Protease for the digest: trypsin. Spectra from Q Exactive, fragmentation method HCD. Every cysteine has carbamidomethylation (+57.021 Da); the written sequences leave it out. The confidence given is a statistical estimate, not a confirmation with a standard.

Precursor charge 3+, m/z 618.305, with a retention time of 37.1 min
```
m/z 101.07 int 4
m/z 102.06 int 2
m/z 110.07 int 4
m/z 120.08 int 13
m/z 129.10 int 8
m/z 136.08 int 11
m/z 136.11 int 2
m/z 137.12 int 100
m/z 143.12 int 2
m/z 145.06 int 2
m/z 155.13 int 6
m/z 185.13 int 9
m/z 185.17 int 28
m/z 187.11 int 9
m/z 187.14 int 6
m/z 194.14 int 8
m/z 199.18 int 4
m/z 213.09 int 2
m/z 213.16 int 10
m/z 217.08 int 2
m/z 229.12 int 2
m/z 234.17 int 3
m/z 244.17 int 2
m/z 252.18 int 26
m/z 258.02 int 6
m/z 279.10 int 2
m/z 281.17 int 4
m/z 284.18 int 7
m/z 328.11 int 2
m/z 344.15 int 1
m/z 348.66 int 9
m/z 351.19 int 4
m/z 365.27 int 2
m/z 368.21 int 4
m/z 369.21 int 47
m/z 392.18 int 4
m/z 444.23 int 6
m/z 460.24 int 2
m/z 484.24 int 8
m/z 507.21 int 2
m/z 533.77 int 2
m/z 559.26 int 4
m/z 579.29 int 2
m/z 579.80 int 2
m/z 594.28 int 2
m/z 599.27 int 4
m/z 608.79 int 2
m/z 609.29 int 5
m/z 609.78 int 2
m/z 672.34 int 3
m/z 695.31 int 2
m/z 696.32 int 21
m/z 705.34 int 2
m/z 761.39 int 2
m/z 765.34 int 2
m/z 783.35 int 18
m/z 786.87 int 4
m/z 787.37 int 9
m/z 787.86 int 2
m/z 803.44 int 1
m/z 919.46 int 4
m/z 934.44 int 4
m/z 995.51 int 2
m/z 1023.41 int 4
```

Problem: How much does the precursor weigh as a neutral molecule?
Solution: By the relation M = (m/z − 1.00728) × 3, M is 1851.893 Da.

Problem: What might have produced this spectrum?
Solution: SGK(+8.01)YDLDFK(+8.01)SPDDPSR(+10.01) [very high, 99%]

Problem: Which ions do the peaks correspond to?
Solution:
| m/z | ion |
|---|---|
| 185.13 | y1 +R(+10.01) |
| 369.21 | y3 +PS |
| 484.24 | y4 +D |
| 599.27 | y5 +D |
| 696.32 | y6 +P |
| 348.66 | y6(2+) |
| 783.35 | y7 +S |
| 392.18 | y7(2+) |
| 919.46 | y8 +K(+8.01) |
| 460.24 | y8(2+) |
| 533.77 | y9(2+) +F |
| 705.34 | y12(2+) +DLD |
| 786.87 | y13(2+) +Y |
| 145.06 | b2 +SG |
| 281.17 | b3 +K(+8.01) |
| 444.23 | b4 +Y |
| 559.26 | b5 +D |
| 672.34 | b6 +L |
| 787.37 | b7 +D |
| 934.44 | b8 +F |
| 579.29 | b10(2+) +K(+8.01)S |
| 765.34 | y7-H2O |
| 194.14 | int GK(+8.01) |
| 213.09 | int PD |
| 229.12 | int DL |
| 279.10 | int YD |
| 284.18 | int FK(+8.01) |
| 328.11 | int PDD |
| 344.15 | int DLD |
| 507.21 | int YDLD |
| 120.08 | F immonium |
| 136.08 | Y immonium |

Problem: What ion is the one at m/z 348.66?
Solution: The signal at m/z 348.66 corresponds to y6(2+), namely the last 6 residues (PDDPSR), charge 2+.

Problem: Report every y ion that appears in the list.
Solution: y1, y3, y4, y5, y6, y7, y8, y9, y12 and y13.

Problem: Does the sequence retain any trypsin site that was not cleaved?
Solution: Missed sites: 0.